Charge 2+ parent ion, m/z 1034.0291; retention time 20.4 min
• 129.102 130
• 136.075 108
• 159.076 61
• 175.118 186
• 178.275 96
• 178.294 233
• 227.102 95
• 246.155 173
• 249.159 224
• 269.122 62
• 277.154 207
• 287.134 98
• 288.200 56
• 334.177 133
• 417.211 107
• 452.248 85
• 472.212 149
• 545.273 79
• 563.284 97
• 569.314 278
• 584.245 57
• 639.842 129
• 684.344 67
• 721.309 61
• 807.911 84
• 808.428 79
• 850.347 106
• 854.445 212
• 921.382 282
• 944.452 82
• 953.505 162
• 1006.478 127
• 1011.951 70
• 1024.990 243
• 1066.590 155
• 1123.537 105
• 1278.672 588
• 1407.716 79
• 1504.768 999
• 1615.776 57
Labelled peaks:
175.118,y1 +R
288.200,y2 +I
569.314,y5 +SGH
684.344,y6 +D
854.445,y8 +GL
953.505,y9 +V
1066.590,y10 +I
1278.672,y12 +PD
639.842,y12++
1407.716,y13 +E
1504.768,y14 +P
277.154,b2 +YL
334.177,b3 +G
563.284,b5 +TQ
807.911,y15-H2O++
417.211,b4-H2O
545.273,b5-H2O
249.159,a2
159.076,int(GT)
227.102,int(PE)
269.122,int(GTQ-H2O)
287.134,int(GTQ)
136.075,imm. Y
Possible identities:
  YLGTQPEPDIVGLDSGHIR, probability 0.99
Calculated mass: 2066.0433 Da
Precursor mass error: +0.2 ppm
Matched intensity: 67%
Cleavages seen: 12 of 18
From protein: Thiosulfate sulfurtransferase (Tst, P52196)
Taxon: Mus musculus
Measured neutral mass: 2066.044 Da

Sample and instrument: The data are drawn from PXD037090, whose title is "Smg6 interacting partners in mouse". The sample was taken from Mus musculus. Conditions of this sample: material: chromatoid body from testis; genotype: Smg6 germ-cell conditional knockout (Ngn3-Cre); extract: DDX4 immunoprecipitation (chromatoid body isolation). Digestion of the proteins employed trypsin. The instrument was LTQ Orbitrap Elite, and the fragmentation method was HCD.